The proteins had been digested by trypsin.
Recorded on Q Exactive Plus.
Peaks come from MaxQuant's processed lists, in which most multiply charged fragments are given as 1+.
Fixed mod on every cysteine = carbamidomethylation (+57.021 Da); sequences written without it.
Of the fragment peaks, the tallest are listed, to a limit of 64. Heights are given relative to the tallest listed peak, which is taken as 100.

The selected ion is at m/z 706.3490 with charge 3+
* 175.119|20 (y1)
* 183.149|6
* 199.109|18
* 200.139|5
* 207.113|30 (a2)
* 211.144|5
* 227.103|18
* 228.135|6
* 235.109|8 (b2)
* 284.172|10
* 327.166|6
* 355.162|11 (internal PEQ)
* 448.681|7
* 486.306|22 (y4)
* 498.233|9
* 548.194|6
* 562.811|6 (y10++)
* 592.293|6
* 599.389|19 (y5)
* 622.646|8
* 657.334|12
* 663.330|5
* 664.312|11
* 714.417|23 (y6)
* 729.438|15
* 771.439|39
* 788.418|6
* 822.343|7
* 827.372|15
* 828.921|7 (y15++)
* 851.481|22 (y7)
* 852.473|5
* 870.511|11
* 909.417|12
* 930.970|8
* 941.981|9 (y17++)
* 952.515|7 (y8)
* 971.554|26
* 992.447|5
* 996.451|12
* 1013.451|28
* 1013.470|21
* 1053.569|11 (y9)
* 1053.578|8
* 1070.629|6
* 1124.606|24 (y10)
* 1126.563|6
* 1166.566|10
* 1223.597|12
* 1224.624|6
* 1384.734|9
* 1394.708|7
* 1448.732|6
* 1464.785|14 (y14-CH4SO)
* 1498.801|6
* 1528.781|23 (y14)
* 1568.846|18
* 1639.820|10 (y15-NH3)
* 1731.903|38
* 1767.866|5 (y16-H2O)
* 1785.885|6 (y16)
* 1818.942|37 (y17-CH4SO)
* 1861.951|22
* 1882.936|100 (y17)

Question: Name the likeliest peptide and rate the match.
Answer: AYPEQSM[+15.9949]AVATTHDLPTLR
Conf.: secure

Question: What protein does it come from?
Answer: 4-alpha-glucanotransferase (DM877_14805, A0A4Q2E9M6), residues 534 to 552; the same sequence is also encoded elsewhere (other genes: 8).